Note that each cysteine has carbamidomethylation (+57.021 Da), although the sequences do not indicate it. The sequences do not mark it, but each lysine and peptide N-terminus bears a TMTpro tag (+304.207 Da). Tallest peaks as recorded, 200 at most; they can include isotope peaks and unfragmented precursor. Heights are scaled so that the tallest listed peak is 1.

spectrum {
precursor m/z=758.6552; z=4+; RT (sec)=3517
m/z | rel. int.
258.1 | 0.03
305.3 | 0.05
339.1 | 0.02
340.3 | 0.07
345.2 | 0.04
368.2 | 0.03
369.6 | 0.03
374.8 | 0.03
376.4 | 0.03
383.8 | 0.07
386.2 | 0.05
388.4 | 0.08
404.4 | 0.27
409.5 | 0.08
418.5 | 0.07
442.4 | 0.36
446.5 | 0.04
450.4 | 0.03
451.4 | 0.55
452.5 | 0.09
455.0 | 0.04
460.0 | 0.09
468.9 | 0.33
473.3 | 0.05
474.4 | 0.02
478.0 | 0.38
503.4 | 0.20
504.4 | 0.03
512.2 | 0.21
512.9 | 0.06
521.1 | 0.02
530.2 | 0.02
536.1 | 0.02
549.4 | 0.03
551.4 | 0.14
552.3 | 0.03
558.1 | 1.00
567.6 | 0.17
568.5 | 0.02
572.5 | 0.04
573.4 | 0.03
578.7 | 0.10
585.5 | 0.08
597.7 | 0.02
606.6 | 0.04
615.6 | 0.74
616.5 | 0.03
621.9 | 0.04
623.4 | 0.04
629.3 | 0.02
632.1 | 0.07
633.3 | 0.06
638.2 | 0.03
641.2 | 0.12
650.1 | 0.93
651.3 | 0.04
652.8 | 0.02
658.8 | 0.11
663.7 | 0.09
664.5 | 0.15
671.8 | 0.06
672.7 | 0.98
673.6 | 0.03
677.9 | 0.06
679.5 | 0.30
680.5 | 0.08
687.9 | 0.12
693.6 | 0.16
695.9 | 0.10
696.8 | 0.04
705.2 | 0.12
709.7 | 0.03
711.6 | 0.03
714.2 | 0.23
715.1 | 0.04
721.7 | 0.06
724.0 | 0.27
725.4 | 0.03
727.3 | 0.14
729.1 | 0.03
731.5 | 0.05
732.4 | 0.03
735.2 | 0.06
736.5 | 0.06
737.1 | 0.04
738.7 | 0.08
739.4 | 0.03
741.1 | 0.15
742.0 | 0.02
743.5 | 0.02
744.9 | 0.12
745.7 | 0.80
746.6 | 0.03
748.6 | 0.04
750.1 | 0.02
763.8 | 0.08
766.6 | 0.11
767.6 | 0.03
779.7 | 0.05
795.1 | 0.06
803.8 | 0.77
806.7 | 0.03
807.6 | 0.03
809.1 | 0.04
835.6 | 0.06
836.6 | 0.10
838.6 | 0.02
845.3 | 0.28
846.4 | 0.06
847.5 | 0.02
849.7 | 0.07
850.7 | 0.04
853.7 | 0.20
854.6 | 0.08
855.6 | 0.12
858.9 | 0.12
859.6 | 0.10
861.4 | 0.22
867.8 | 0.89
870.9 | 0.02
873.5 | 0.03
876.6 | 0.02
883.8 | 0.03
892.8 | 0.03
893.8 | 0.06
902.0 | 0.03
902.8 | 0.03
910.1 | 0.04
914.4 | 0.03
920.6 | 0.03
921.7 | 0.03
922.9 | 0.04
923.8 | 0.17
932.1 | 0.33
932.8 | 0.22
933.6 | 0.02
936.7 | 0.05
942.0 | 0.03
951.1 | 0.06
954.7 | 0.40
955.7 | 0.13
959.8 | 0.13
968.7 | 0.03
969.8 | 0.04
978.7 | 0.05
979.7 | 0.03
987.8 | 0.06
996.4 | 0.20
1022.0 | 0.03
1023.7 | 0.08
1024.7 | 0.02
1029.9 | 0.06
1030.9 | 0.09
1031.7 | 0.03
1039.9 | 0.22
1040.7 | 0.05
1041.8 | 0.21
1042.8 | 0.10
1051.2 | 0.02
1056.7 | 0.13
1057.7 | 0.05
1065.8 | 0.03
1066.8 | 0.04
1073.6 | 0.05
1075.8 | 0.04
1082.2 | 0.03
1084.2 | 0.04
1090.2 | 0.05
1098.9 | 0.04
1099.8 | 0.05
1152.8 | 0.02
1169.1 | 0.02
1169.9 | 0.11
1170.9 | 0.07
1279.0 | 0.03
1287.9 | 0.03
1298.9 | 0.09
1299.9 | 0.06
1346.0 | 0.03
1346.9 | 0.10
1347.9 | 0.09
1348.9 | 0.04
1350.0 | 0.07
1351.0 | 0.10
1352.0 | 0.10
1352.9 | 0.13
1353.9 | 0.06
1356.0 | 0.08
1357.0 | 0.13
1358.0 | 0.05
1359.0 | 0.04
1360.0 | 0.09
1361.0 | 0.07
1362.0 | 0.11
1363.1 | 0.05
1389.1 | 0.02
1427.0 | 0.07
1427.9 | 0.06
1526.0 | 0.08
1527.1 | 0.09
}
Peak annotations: b1 404.4, y2^2+ 442.4, y1 451.4, y1 13C 452.5, y3^2+ or b6^2+ 478.0, b2 551.4, b2 13C 552.3, y4^2+ 558.1, y5^2+ 615.6, b9-H2O^2+ 641.2, b9^2+ 650.1, y6^2+ 672.7, b3 679.5, b3 13C 680.5, b10-H2O^2+ 705.2, b10^2+ 714.2, y13^3+ 727.3, b4 766.6, b4 13C 767.6, y8^2+ 803.8, b5-H2O 835.6, b12^2+ 845.3, b5 853.7, b5 13C 854.6, y9^2+ 867.8, y2 883.8, y10^2+ 932.1, b6 or y3 954.7, b14^2+ 959.8, y11^2+ 996.4, y12-H2O^2+ or b15-H2O^2+ 1030.9, y12^2+ or b15^2+ 1039.9, b7 1041.8, b7 13C 1042.8, b8 1169.9, b8 13C 1170.9, b9 1298.9, b9 13C 1299.9, b11 1526.0, b11 13C 1527.1
Possible identities: {"VFQSSTSQEQVYNDCAKK": "near certain, 99%"}
Modified residues: only the fixed ones
Elemental formula: C113[13C]21H214N28[15N]6O42S
Calculated mass: 3030.5902 Da
Mass error: +0.5 ppm
Share of listed intensity explained: 51%
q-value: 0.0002
Source protein: Kinesin-1 heavy chain (KIF5B, P33176)
Location: 51-68
Observed mass: 3030.592 Da
Order not fixed by the main ion series: T6-S7, C15-A16

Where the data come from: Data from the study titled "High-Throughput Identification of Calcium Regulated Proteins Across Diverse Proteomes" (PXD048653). The material is from Homo sapiens. Recorded for this sample: strain: HEK293T; material: cell lysate, soluble fraction after heating; treatment: thermal gradient 42-62 °C (PISA). Peptides were produced with trypsin as the protease. Instrument: Orbitrap Eclipse; fragmentation: CID. MS2 resolution: low (0.5 m/z tolerance).